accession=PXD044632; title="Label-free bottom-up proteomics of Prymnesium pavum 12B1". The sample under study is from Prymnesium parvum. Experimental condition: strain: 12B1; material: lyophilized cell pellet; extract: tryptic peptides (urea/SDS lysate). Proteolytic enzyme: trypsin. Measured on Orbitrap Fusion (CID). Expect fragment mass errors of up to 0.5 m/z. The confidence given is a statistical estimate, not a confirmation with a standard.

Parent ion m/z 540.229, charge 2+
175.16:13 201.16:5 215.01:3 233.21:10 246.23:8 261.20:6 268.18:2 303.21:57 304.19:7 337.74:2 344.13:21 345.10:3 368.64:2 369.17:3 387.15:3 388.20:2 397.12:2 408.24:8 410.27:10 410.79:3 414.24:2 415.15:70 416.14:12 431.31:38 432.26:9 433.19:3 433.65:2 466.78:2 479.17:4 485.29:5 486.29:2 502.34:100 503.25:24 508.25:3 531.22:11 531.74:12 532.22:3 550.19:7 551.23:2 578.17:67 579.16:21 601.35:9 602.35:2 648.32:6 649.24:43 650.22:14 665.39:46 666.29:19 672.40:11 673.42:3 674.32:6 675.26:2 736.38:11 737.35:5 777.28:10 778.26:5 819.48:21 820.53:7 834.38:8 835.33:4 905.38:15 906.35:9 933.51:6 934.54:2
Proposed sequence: C(pyrocam)AEAYAQGAR
ID confidence: medium
Neutral mass: 1078.443 Da
Marked peaks:
175.16 13 y1
201.16 5 unassigned
215.01 3 b2
233.21 10 unassigned
246.23 8 y2
261.20 6 unassigned
268.18 2 unassigned
303.21 57 y3
304.19 7 unassigned
337.74 2 unassigned
344.13 21 b3
345.10 3 unassigned
368.64 2 unassigned
369.17 3 unassigned
387.15 3 a4
388.20 2 unassigned
397.12 2 b4-H2O
408.24 8 unassigned
410.27 10 unassigned
410.79 3 unassigned
414.24 2 y4-NH3
415.15 70 b4
416.14 12 b4 13C
431.31 38 y4
432.26 9 y4 13C
433.19 3 unassigned
433.65 2 unassigned
466.78 2 unassigned
479.17 4 unassigned
485.29 5 y5-NH3
486.29 2 y5-NH3 13C
502.34 100 y5
503.25 24 y5 13C
508.25 3 unassigned
531.22 11 precursor-H2O++
531.74 12 unassigned
532.22 3 unassigned
550.19 7 a5
551.23 2 unassigned
578.17 67 b5
579.16 21 b5 13C
601.35 9 unassigned
602.35 2 unassigned
648.32 6 y6-NH3
649.24 43 b6
650.22 14 b6 13C
665.39 46 y6
666.29 19 y6 13C
672.40 11 unassigned
673.42 3 unassigned
674.32 6 unassigned
675.26 2 unassigned
736.38 11 y7
737.35 5 y7 13C
777.28 10 b7
778.26 5 b7 13C
819.48 21 unassigned
820.53 7 unassigned
834.38 8 b8
835.33 4 b8 13C
905.38 15 b9
906.35 9 b9 13C
933.51 6 unassigned
934.54 2 unassigned